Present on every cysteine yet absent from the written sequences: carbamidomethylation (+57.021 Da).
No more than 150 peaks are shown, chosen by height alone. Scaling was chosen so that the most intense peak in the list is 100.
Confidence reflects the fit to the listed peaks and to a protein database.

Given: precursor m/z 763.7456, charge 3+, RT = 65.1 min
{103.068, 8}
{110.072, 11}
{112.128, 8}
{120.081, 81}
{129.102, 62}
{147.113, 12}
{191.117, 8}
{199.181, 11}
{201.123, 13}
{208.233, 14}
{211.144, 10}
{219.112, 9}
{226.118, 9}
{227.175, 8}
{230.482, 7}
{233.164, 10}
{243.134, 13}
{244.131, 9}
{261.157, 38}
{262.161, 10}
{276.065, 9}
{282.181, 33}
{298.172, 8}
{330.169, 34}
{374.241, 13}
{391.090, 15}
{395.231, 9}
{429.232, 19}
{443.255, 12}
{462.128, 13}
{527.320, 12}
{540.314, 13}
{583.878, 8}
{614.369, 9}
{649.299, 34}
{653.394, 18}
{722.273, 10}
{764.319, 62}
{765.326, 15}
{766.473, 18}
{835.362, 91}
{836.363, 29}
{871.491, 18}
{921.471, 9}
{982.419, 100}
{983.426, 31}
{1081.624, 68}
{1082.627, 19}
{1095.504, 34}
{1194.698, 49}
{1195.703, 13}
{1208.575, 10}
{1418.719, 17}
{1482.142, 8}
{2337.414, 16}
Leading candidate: VSLELGGKSPLIIFADCDLNK (almost certain)
Modified residues: only the fixed ones; Monoisotopic mass: 2288.2086 Da; Error: +2.8 ppm; Share of listed intensity explained: 73%
Peak assignments: 147.113 -> y1; 261.157 -> y2; 374.241 -> y3; 649.299 -> y5; 835.362 -> y7; 982.419 -> y8; 1095.504 -> y9; 1208.575 -> y10; 1418.719 -> y12; 429.232 -> b4; 871.491 -> b9; 1081.624 -> b11; 1194.698 -> b12; 129.102 -> y1-H2O; 244.131 -> y2-NH3; 282.181 -> b3-H2O; 191.117 -> int(FA-CO); 199.181 -> int(LI-CO); 201.123 -> int(SL); 211.144 -> int(PL); 219.112 -> int(FA); 227.175 -> int(LI); 243.134 -> int(LE); 276.065 -> int(DC); 391.090 -> int(DCD); 462.128 -> int(ADCD); 120.081 -> immonium F; 262.161 -> y2 isotope; 836.363 -> y7 isotope; 983.426 -> y8 isotope; 1082.627 -> b11 isotope; 1195.703 -> b12 isotope

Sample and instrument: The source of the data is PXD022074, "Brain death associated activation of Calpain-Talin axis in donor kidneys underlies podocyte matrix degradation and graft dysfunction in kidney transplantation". Sampled organism(s): Homo sapiens. Recorded for this sample: run type: fraction series; material: kidney cortex biopsy, pooled; fraction: gel slice 08. Digested with trypsin. Note that the instrument was Q Exactive HF.